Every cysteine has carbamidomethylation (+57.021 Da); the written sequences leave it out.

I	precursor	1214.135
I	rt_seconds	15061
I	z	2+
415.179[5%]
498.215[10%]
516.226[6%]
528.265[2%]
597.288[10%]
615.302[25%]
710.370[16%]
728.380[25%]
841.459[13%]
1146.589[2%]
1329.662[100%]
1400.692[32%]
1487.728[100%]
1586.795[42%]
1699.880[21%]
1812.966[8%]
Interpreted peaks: 415.18 = int. DAEV, 498.22 = b5-H2O, 516.23 = b5, 597.29 = b6-H2O, 615.30 = b6, 710.37 = b7-H2O, 728.38 = b7, 841.46 = b8, 1329.66 = y12, 1400.69 = y13, 1487.73 = y14, 1586.80 = y15, 1699.88 = y16, 1812.97 = y17
Candidate: SLDAEVILVSAPENEVLSELSGR (0.90)
Cleavages seen: 7 of 22 | Protein: Phosphate acetyltransferase (pta, Q88PS4) | Taxon: Pseudomonas putida | Order not fixed by the main ion series: S1-E5, P12-R23

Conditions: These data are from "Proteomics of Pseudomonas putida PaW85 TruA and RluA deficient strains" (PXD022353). The specimen is from Pseudomonas putida KT2440. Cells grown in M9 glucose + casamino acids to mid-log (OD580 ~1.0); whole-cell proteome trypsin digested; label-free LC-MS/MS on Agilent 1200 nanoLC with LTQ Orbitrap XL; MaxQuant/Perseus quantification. For digestion, trypsin was used. The instrument in this experiment was LTQ Orbitrap XL.